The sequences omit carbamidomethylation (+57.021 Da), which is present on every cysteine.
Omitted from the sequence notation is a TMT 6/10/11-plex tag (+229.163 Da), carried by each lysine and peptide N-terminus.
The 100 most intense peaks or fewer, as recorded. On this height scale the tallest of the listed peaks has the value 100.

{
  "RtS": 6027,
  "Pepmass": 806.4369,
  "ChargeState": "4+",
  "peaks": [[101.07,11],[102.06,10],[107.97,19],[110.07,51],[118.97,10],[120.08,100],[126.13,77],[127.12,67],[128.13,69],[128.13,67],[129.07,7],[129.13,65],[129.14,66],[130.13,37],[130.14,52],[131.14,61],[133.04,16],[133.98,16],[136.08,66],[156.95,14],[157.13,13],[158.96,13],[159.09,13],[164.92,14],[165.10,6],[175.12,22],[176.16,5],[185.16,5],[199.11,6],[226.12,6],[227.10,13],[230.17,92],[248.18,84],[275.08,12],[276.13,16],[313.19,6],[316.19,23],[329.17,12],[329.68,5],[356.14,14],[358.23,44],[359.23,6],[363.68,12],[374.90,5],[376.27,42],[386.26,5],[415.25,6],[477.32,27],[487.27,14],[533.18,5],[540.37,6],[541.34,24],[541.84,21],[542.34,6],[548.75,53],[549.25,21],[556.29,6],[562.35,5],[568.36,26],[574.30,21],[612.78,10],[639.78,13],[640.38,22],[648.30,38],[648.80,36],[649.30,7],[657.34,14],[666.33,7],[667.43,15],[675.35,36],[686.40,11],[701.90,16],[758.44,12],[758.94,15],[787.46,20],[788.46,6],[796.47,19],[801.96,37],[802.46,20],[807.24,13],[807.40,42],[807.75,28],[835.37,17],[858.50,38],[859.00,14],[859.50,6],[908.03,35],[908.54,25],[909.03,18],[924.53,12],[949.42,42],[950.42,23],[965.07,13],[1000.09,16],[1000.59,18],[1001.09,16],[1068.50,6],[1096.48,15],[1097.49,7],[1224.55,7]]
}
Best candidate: EQSTCNFQAIVISLKEEFYTK (confidence 98%)
Mods: only the fixed ones | Elemental formula: C137[13C]12H235N30[15N]3O43S | Error: -2.0 ppm | Explained intensity: 62% | Bonds covered: 16 of 20 | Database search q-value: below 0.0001 | Protein: Structural maintenance of chromosomes protein 1A (Smc1a, Q9CU62) | Protein positions: 1176-1196 | Taxon: Mus musculus | Measured neutral mass: 3221.718 Da
Fragment matches: 101.07 = imm(Q); 102.06 = imm(E); 120.08 = imm(F); 126.13 = tag reporter; 127.12 = tag reporter; 128.13 = tag reporter; 128.13 = tag reporter; 129.13 = tag reporter; 129.14 = tag reporter; 130.13 = tag reporter; 130.14 = tag reporter; 131.14 = tag reporter; 133.04 = imm(C(cam)); 136.08 = imm(Y); 230.17 = intact tag; 313.19 = QAI internal; 376.27 = y1+; 477.32 = y2+; 487.27 = b2+; 556.29 = b3-H2O+; 574.30 = b3+; 640.38 = y3+; 657.34 = b4-H2O+; 675.35 = b4+; 701.90 = y7++; 758.44 = y8++; 758.94 = y8++ iso1; 787.46 = y4+; 788.46 = y4+ iso1; 801.96 = y9++; 802.46 = y9++ iso1; 835.37 = b5+; 858.50 = y10++; 859.00 = y10++ iso1; 859.50 = y10++ iso2; 908.03 = y11++; 908.54 = y11++ iso1; 909.03 = y11++ iso2; 949.42 = b6+; 950.42 = b6+ iso1; 1000.09 = y13++; 1000.59 = y13++ iso1; 1001.09 = y13++ iso2; 1068.50 = a7+; 1096.48 = b7+; 1097.49 = b7+ iso1; 1224.55 = b8+

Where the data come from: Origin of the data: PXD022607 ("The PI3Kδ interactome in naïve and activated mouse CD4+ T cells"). Sampled organism(s): Mus musculus. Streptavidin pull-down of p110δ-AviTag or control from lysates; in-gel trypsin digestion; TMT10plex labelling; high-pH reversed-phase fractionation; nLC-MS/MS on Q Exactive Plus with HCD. Experimental condition: material: CD4+ T cell blasts; extract: streptavidin affinity purification; mixed: p110δ-AviTag vs control pull-down, unstimulated vs TCR-stimulated. Protease for the digest: trypsin. The measurements used Q Exactive Plus as the mass spectrometer and HCD for fragmentation.